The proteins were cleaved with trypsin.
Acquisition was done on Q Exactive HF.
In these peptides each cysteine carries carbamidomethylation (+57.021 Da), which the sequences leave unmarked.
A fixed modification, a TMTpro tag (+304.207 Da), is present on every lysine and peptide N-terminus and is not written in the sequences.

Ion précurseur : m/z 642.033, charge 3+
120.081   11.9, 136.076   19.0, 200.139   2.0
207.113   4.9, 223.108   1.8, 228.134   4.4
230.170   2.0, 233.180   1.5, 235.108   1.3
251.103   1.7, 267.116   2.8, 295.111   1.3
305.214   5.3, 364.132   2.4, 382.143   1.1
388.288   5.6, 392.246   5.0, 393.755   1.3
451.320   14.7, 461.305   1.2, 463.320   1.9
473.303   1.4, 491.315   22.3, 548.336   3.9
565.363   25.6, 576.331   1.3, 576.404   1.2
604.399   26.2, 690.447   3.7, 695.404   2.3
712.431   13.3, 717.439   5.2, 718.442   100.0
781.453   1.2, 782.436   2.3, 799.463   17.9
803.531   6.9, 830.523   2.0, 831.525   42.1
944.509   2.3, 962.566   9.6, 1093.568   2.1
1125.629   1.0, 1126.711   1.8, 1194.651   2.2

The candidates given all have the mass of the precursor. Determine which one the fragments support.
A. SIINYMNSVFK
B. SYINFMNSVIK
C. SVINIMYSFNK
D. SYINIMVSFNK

SVINIMYSFNK, candidate C. Totals of matched b and y ions: 2 for A, 3 for B, 12 for C and 7 for D.

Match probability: 0.99
Ion assignments: imm(F) = 120.081 | imm(Y) = 136.076 | internal IN-CO = 200.139 | internal SF-CO = 207.113 | internal YS-CO = 223.108 | internal IN = 228.134 | internal SF = 235.108 | internal YS = 251.103 | internal MY-CO = 267.116 | internal MY = 295.111 | cleaved tag = 305.214 | internal MYS-H2O = 364.132 | internal MYS = 382.143 | b1 = 392.246 | y1 = 451.320 | a2 = 463.320 | b2-H2O = 473.303 | b2 = 491.315 | y2-NH3 = 548.336 | y2 = 565.363 | a3 = 576.404 | b3 = 604.399 | a4 = 690.447 | y3-NH3 = 695.404 | y3 = 712.431 | b4 = 718.442 | y4-H2O = 781.453 | y4-NH3 = 782.436 | y4 = 799.463 | a5 = 803.531 | b5 = 831.525 | y5-H2O = 944.509 | b6 = 962.566 | y6 = 1093.568 | b7 = 1125.629 | b8-H2O = 1194.651